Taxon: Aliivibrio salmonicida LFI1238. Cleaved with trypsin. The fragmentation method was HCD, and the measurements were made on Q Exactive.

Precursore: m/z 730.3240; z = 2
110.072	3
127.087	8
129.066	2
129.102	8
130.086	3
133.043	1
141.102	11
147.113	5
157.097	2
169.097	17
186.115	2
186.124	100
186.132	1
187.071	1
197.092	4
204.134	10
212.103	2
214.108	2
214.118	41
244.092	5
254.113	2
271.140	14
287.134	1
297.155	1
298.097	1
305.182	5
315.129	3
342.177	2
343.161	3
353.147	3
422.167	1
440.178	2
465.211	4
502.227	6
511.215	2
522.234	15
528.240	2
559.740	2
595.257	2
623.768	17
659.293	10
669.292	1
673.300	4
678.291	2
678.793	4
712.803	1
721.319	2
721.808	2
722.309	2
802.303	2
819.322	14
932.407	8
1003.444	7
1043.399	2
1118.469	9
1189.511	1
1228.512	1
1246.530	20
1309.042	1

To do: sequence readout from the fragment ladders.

From precursor m/z 730.3240 and charge 2+, the neutral mass comes to 1458.633 Da.

y series, reading in from the C-terminus, initial value water plus a proton (19.018):
y1 147.113: +128.095 = K
y2 204.134: +57.021 = G
y3 305.182: +101.048 = T
y4 465.211: +160.029 = C(+57.02)
y5 522.234: +57.023 = G
y6 659.293: +137.059 = H
y7 819.322: +160.029 = C(+57.02)
y8 932.407: +113.085 = L/I
y9 1003.444: +71.037 = A
y10 1118.469: +115.025 = D
y11 1189.511: +71.042 = A
y12 1246.530: +57.019 = G
Subtracting the last y ion from MH+: 213.11 = tentatively G + R, or N + V, order unknown

b series | from N-terminus | start H+ (1.007):
b2 214.118: +213.111 = tentatively G + R, or N + V, order unknown
b3 271.140: +57.022 = G
b4 342.177: +71.037 = A
b? 528.240: +186.063 = tentatively W, or A + D, or E + G, order unknown

So far the sequence reads <213.111>GADALC[+57.0215]HGC[+57.0215]TGK, with masses in place of the unread parts. I and L are not distinguished.

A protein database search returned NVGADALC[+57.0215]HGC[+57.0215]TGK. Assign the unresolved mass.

213.111: NV, 213.111 by calculation
Whole peptide: calculated 1458.634 Da, measured 1458.633.

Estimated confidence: very high
Annotated peaks: 186.12 a2 | 214.12 b2 | 1246.53 y12 | 623.77 y12++ | 522.23 y5 | 271.14 b3 | 819.32 y7 | 659.29 y6 | 204.13 y2 | 1118.47 y10 | 129.10 y1-H2O | 932.41 y8 | 1003.44 y9 | 502.23 y9++ | 147.11 y1 | 244.09 int GAD | 305.18 y3 | 673.30 y13++ | 197.09 b2-NH3 | 465.21 y4 | 130.09 y1-NH3 | 110.07 Imm-H | 315.13 int GADA | 343.16 int VGAD | 595.26 y11++ | 440.18 b5-NH3 | 802.30 y7-NH3 | 157.10 int VG | 129.07 int GA | 721.32 parent-H2O++ | 722.31 parent-NH3++ isotope | 254.11 b3-NH3 | 511.22 b6-NH3 | 559.74 y10++ | 721.81 parent-NH3++ | 528.24 b6 | 342.18 b4 | 1189.51 y11 | 133.04 Imm-C(cam) | 187.07 int AD | 298.10 int C[+57.0215]H | 1228.51 y12-H2O